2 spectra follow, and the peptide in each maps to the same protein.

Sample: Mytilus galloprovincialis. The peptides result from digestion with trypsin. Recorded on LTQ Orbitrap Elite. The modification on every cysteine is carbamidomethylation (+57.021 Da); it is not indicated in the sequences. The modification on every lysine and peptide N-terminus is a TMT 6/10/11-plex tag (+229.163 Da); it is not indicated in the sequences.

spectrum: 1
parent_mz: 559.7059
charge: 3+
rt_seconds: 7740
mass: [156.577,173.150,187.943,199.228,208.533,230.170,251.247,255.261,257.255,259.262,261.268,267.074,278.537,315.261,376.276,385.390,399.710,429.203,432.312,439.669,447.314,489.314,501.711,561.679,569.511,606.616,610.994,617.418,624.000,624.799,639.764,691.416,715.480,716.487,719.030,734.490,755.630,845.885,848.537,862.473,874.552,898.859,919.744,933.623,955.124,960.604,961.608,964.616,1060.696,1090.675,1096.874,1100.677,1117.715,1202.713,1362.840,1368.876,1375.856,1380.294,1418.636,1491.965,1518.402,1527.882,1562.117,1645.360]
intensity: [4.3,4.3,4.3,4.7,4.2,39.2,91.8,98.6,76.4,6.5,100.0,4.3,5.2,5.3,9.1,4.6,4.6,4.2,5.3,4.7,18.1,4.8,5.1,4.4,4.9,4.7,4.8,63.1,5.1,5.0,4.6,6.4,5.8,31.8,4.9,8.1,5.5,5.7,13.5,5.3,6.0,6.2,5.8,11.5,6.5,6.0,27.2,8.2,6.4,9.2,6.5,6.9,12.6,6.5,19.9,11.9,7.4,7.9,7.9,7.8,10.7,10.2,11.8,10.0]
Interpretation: KFNLVGLAK 0.99
Peak labels: 230.17 (whole tag), 376.28 (y1), 447.31 (y2), 617.42 (y4), 716.49 (y5), 734.49 (b2), 848.54 (b3), 1060.70 (b5), 1090.68 (y8), 1100.68 (b6-17), 1117.72 (b6)

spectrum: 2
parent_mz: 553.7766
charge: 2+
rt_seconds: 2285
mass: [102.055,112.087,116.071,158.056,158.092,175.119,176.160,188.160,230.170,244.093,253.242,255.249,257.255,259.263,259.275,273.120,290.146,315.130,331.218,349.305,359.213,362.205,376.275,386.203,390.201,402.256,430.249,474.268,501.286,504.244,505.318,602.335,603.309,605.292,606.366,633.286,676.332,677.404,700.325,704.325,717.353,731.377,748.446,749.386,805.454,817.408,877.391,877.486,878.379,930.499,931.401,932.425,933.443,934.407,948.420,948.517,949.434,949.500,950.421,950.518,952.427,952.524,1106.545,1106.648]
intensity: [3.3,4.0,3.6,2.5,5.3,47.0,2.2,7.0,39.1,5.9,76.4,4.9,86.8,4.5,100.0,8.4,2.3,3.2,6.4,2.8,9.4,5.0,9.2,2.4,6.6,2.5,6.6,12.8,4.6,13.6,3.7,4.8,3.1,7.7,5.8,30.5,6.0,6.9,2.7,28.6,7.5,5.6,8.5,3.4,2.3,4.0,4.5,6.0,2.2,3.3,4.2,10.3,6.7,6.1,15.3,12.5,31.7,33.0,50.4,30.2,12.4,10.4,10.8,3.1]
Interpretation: CNEALDR 0.99
Peak labels: 102.06 (immonium E), 112.09 (immonium R-17), 158.09 (y1-17), 175.12 (y1), 230.17 (whole tag), 273.12 (y2-17), 290.15 (y2), 315.13 (int. NEA), 362.21 (a1), 386.20 (y3-17), 390.20 (b1), 474.27 (y4), 504.24 (b2), 603.31 (y5), 605.29 (a3), 633.29 (b3), 676.33 (a4), 700.33 (y6-17), 704.33 (b4), 717.35 (y6), 817.41 (b5), 1106.55 (precursor)

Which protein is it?
Tubulin polymerization-promoting protein family member 3 (MGAL_10B070910, A0A8B6EIH5).

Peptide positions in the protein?
KFNLVGLAK (16-24), CNEALDR (78-84).

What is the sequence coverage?
Coverage: 16 of 179 residues, 9%.